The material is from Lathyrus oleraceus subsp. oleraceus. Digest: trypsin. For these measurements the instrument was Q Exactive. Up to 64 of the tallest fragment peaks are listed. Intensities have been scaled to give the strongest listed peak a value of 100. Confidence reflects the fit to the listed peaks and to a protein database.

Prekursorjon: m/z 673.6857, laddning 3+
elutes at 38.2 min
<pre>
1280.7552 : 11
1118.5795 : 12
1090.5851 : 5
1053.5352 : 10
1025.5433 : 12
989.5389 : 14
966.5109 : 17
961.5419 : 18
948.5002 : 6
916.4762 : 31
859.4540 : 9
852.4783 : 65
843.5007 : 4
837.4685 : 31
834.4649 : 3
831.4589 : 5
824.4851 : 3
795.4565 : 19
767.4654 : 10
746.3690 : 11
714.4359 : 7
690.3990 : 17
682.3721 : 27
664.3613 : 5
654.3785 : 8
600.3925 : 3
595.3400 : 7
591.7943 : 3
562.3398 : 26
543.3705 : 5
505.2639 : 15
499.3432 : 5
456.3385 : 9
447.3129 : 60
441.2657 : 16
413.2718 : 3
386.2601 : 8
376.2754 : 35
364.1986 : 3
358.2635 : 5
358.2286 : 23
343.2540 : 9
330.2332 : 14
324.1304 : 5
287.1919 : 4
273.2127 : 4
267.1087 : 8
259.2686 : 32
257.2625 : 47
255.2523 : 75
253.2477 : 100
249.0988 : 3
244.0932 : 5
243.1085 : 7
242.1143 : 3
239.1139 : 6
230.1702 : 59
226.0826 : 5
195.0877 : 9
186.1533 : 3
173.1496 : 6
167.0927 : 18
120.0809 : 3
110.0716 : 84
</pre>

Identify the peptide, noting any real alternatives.
(tmt)-QM(ox)PGSLGHEFQDAK(tmt) - firm, 99%

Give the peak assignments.
y1 +K(tmt)	376.28
y2 +A	447.31
y3 +D	562.34
y4 +Q	690.40
y5 +F	837.47
y6 +E	966.51
b1 +(tmt)-Q	358.23
b2 +M(ox)	505.26
b5 +PGS	746.37
b6 +L	859.45
b7 +G	916.48
b8 +H	1053.54
b9 2+ +E	591.79
y1-H2O	358.26
y6-H2O	948.50
b2-CH4SO	441.27
b4-CH4SO	595.34
b5-CH4SO	682.37
b6-CH4SO	795.46
b7-CH4SO	852.48
b8-CH4SO	989.54
b9-CH4SO	1118.58
a1	330.23
a6	831.46
a8	1025.54
internal-PGS	242.11
internal-GHE	324.13
imm. H	110.07
imm. F	120.08
cleaved tag	230.17